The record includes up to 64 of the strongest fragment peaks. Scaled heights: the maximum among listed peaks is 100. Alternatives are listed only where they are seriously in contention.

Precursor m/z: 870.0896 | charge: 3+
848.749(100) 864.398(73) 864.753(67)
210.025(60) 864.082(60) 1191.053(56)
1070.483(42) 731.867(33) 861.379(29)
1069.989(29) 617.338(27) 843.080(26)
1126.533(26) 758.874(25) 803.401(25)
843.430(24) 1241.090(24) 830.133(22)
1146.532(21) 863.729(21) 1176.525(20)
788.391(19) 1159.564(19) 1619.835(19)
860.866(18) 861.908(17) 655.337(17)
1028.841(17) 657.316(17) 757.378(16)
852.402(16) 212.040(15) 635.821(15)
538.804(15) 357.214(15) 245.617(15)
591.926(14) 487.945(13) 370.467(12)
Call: KVELSESEEDKGGKM(+15.99)AAADSVQQR 0.90
Calculated monoisotopic mass: 2607.2446 Da
Error: +0.9 ppm
Source protein: Serine/arginine repetitive matrix protein 1 (SRRM1, Q8IYB3)
Position in protein: 459-482
Organism: Homo sapiens
Measured neutral mass: 2607.247 Da
Order taken from the database: K1-V2, S5-D10, K11-K14, M15-A17, A18-D19, S20-R24
Fragment ions: 357.214: b3 | 617.338: y5 | 657.316: b12-H2O^2 | 758.874: b14^2 | 803.401: y7 | 864.082: p-H2O^3 | 1069.989: y20^2 | 1070.483: y20^2 iso1 | 1126.533: y21^2 | 1146.532: b10 | 1191.053: y22^2

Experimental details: Species in the dataset: Homo sapiens and Mus musculus. Digested with trypsin. MS instrument: Q Exactive.